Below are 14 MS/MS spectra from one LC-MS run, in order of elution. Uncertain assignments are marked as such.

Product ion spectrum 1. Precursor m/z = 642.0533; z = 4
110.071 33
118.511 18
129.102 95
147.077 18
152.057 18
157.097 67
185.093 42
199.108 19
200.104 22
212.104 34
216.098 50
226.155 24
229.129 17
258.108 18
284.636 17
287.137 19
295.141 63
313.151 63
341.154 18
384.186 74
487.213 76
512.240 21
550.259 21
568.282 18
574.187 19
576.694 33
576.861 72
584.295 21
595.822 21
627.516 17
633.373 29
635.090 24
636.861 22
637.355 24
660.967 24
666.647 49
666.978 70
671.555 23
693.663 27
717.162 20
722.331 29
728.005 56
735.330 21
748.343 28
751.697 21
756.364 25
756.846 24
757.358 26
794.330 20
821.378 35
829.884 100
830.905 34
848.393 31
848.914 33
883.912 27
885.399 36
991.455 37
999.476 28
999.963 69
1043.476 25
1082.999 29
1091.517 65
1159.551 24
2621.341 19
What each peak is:
imm H 110.07
y(1) 147.08
a(2) 157.10
b(2) 185.09
int. PT 199.11
int. QA 200.10
int. PN 212.10
int. SQ 216.10
y(2)-H2O 258.11
int. SQA 287.14
b(3)-H2O 295.14
b(3) 313.15
b(4) 384.19
y(4) 487.21
y(8)++ 512.24
b(6)-H2O 550.26
b(6) 568.28
y(17)+++ 666.65
y(17)+++ M+1 666.98
b(19)+++ 693.66
y(12)-NH3++ 722.33
y(19)+++ 728.01
y(20)+++ 751.70
y(14)-NH3++ 821.38
y(14)++ 829.88
y(15)-NH3++ 885.40
y(17)++ 999.48
y(19)-NH3++ 1083.00
y(19)++ 1091.52
Possible peptides:
* PSQAPSPNQPTKHGDNREHPNEQ	highly likely
Molecular formula: C105H161N37O39 | Mass error: +3.4 ppm | Protein: C-terminal-binding protein 2 (CTBP2, P56545) | Position in protein: 423-445

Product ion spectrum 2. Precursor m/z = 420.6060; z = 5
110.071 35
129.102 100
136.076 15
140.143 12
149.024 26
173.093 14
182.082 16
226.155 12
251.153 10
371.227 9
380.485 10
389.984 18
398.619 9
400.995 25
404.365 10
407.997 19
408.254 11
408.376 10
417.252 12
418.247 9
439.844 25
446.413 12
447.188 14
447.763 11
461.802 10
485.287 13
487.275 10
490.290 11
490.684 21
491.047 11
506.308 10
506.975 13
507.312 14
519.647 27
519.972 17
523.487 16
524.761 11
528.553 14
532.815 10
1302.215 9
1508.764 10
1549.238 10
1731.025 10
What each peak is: no assignments
Possible peptides: unidentified

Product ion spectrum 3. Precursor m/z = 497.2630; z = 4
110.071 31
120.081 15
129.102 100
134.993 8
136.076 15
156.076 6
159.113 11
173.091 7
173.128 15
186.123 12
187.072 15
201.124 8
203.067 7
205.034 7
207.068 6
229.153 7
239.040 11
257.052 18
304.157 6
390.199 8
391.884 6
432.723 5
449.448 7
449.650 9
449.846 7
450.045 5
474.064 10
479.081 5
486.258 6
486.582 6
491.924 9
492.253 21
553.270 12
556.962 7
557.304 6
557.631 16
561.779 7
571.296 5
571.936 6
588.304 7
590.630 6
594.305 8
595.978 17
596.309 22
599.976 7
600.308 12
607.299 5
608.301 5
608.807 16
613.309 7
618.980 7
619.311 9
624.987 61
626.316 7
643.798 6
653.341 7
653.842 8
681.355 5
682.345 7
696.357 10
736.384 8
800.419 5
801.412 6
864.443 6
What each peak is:
imm Y 136.08
a(2) 173.13
y(2)-H2O 187.07
b(2) 201.12
y(4) 390.20
y(5) 553.27
y(14)+++ 557.63
y(15)+++ 595.98
y(15)+++ M+1 596.31
y(16)+++ 624.99
b(11)++ 653.34
b(11)++ M+1 653.84
y(6) 681.36
y(12)++ 736.38
y(13)++ 800.42
Possible peptides:
* LSDAKKRDIYDKYGKEG	almost certain
Molecular formula: C87H140N24O29 | Mass error: +0.5 ppm | Protein: DnaJ homolog subfamily B member 6 (DNAJB6, O75190) | Position in protein: 56-72

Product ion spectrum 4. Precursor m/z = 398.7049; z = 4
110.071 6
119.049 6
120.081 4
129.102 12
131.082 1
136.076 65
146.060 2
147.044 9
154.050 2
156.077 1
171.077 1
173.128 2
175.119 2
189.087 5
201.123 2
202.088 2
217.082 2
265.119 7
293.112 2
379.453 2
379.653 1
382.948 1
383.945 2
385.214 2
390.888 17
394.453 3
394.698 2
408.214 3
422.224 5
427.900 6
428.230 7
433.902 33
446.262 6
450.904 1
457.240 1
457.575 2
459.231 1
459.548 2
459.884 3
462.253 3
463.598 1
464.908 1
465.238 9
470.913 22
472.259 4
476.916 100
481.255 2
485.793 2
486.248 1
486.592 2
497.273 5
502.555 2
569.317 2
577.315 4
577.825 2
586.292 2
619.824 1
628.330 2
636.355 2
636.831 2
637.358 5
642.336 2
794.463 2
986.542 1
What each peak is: no assignments
Possible peptides: not identified

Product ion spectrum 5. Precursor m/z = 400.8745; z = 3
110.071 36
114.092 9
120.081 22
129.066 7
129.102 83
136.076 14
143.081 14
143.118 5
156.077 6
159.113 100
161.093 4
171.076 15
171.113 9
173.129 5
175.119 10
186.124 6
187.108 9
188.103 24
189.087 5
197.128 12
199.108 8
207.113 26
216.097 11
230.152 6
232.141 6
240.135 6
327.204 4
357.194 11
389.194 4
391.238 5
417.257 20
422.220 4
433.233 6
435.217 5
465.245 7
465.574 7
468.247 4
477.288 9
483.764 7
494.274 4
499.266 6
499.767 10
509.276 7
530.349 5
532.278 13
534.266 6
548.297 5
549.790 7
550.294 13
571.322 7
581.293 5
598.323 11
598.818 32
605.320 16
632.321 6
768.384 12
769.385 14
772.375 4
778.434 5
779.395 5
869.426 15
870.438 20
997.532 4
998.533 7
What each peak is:
y(1)-H2O 114.09
b(2) 129.07
y(4) 433.23
y(5) 534.27
b(9) 768.38
b(10) 869.43
Possible peptides:
* GAPGPVTSTTAEL	about even

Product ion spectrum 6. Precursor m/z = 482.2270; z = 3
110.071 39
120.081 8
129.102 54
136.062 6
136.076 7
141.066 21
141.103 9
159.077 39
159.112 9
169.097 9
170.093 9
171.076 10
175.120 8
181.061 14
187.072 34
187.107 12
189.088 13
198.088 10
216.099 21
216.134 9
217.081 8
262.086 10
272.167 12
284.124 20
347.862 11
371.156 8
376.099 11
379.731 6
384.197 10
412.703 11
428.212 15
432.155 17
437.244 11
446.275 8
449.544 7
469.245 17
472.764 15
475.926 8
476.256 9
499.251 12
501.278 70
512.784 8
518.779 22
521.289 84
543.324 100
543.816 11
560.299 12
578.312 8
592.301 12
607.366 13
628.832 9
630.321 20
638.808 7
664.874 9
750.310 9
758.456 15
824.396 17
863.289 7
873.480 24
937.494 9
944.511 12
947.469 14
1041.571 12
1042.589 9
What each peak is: no assignments
Possible peptides: no confident match
Several fragments fit a peptide of similar m/z: GETNPADSKPGTIR (3+, m/z 481.58): y(1) 175.12, b(2) 187.07, y(4) 446.28, y(5) 543.32, y(7) 758.46, y(8) 873.48, y(9) 944.51, y(10) 1041.57

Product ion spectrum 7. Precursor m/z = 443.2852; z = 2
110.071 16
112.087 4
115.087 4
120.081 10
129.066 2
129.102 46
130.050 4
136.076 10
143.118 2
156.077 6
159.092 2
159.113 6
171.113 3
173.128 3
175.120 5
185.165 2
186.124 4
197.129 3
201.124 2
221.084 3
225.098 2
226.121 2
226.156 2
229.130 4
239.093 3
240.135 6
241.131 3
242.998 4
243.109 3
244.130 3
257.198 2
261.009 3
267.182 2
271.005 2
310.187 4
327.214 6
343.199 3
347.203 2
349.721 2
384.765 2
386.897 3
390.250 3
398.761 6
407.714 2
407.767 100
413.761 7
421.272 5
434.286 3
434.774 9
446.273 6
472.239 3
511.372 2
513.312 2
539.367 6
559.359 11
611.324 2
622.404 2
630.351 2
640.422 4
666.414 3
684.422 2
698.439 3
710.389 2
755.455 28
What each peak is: no assignments
Possible peptides: not identified

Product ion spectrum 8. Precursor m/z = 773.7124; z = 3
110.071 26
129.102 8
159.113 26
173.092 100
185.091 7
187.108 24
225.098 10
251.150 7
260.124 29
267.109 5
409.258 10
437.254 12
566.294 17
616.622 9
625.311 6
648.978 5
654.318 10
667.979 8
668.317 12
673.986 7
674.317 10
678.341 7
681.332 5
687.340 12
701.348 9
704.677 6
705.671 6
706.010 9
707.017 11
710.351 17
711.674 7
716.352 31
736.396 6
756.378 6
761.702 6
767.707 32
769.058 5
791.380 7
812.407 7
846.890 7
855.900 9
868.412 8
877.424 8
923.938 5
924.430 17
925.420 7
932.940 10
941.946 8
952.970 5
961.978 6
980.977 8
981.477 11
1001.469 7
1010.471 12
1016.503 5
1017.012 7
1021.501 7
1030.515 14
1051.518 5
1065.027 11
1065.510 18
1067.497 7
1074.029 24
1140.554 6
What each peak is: no assignments
Possible peptides: no peptide assigned

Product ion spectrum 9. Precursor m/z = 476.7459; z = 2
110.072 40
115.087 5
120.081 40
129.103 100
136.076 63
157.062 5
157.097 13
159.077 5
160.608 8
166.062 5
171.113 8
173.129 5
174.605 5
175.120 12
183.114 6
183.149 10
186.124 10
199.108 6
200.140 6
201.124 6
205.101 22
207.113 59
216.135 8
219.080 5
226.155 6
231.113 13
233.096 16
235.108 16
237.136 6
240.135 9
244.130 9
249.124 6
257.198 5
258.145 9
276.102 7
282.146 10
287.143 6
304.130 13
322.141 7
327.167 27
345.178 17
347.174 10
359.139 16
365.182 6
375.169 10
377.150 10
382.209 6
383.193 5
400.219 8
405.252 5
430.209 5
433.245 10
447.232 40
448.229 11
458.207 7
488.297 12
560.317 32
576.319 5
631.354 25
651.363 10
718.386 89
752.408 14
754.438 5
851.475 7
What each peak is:
imm Y 136.08
y(1) 175.12
a(2) 207.11
b(2) 235.11
int. LGS-H2O 240.14
int. LGS 258.15
b(3)-H2O 304.13
b(3) 322.14
b(4)-H2O 375.17
y(4)-NH3 430.21
y(4) 447.23
y(5) 560.32
y(6) 631.35
y(7) 718.39
Possible peptides:
* AYSALGSQR	highly likely
Molecular formula: C40H65N13O14 | Mass error: -0.2 ppm

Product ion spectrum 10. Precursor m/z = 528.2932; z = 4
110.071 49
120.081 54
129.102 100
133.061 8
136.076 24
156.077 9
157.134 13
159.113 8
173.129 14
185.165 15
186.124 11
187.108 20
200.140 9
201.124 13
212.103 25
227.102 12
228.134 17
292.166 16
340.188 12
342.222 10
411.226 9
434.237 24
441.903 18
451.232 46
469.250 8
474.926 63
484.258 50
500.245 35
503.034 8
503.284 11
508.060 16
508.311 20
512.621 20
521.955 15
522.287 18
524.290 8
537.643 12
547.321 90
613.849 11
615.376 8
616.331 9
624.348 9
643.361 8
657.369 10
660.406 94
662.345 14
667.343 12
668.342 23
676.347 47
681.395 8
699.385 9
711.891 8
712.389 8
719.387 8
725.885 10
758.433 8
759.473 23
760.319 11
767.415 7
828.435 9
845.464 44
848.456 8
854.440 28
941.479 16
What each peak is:
imm H 110.07
int. GRK 342.22
y(4) 434.24
b(11)+++ 451.23
b(12)+++ 484.26
b(4) 500.25
b(13)+++ 521.96
b(13)+++ M+1 522.29
y(14)+++ 537.64
y(5) 547.32
y(6) 660.41
b(11)-H2O++ 667.34
b(11)++ 676.35
b(12)++ 725.89
y(7) 759.47
Possible peptides:
* RDLDMEGRKIHVILARST	highly likely
Molecular formula: C89H156N30O27S | Mass error: -1.9 ppm | Protein: Phosphatidylcholine transfer protein (PCTP, Q9UKL6) | Position in protein: 121-138

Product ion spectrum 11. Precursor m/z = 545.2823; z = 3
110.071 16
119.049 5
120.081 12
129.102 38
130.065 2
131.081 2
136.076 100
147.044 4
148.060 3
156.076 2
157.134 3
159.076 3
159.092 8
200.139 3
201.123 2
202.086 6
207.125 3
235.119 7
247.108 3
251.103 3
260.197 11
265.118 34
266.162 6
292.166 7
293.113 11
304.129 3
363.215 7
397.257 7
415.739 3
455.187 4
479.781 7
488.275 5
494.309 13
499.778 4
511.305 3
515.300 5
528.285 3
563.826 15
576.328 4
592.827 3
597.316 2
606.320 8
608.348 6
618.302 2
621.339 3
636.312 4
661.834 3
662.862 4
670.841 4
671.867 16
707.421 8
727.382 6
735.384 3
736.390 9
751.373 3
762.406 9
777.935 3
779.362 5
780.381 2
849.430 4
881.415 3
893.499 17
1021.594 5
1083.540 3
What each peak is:
imm H 110.07
imm F 120.08
y(2)-H2O 201.12
b(2) 266.16
b(3) 363.22
y(6) 606.32
Possible peptides:
* KHPNFAFSVSSVNSL	about even

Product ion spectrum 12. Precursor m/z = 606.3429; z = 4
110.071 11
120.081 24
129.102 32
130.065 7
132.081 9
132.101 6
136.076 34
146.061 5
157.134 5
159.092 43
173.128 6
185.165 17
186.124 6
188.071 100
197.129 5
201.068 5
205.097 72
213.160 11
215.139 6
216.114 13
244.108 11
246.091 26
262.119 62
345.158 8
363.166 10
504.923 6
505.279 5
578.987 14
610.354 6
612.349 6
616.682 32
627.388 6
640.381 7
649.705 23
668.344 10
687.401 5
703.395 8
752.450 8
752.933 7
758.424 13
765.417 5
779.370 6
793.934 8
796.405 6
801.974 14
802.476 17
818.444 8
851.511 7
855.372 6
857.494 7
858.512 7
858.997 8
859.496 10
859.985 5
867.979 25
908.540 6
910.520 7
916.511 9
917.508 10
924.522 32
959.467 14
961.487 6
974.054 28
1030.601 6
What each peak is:
imm F 120.08
imm W 159.09
int. VI-CO 185.17
int. GK 186.12
int. LT-H2O 197.13
y(1) 205.10
int. VI 213.16
int. LT 215.14
y(2)-H2O 244.11
b(2) 246.09
y(2) 262.12
b(3) 345.16
y(3) 363.17
b(16)+++ 578.99
b(17)+++ 616.68
b(18)+++ 649.71
b(19)+++ 687.40
b(15)++ 818.44
b(16)++ 867.98
b(17)++ 924.52
b(18)++ 974.05
b(19)++ 1030.60
Possible peptides:
* MNVGKARGFFKKGDVVIVLTGW	highly likely
Molecular formula: C113H180N30O27S | Mass error: +2.9 ppm | Protein: Pyruvate kinase PKM (PKM, P14618) | Position in protein: 494-515

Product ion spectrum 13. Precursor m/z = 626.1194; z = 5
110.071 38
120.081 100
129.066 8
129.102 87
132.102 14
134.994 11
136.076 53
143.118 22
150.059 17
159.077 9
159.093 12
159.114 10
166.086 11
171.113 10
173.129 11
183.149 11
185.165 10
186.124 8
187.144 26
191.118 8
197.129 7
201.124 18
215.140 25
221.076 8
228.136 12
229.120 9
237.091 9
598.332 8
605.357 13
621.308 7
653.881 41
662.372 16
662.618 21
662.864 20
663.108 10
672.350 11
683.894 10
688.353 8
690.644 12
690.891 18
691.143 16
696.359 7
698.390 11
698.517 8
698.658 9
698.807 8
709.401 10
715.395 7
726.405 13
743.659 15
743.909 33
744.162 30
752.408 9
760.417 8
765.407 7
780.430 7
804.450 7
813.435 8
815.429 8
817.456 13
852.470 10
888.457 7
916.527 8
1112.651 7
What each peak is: no assignments
Possible peptides: no confident match

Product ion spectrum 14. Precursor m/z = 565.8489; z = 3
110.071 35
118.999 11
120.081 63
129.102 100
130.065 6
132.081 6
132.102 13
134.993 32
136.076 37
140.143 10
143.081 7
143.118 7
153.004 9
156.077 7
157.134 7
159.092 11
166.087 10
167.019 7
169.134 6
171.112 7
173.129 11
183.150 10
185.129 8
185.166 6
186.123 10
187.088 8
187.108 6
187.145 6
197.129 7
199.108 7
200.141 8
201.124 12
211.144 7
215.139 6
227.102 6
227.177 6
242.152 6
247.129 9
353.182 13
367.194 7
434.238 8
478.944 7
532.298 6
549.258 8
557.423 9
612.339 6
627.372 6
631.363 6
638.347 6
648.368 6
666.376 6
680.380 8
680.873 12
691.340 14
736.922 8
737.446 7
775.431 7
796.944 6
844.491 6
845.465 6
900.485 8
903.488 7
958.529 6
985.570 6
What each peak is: no assignments
Possible peptides: none found

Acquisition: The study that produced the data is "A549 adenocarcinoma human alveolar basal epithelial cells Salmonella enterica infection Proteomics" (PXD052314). The study covers Escherichia coli and Homo sapiens. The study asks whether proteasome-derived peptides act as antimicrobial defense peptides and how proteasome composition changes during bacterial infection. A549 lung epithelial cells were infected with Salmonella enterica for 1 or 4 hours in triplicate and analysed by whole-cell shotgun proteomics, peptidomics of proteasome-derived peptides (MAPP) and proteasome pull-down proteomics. Experimental condition: strain: A549; material: cells. No protease was added before measurement. The peptide ions were fragmented by HCD; the mass spectrometer was Orbitrap Exploris 480.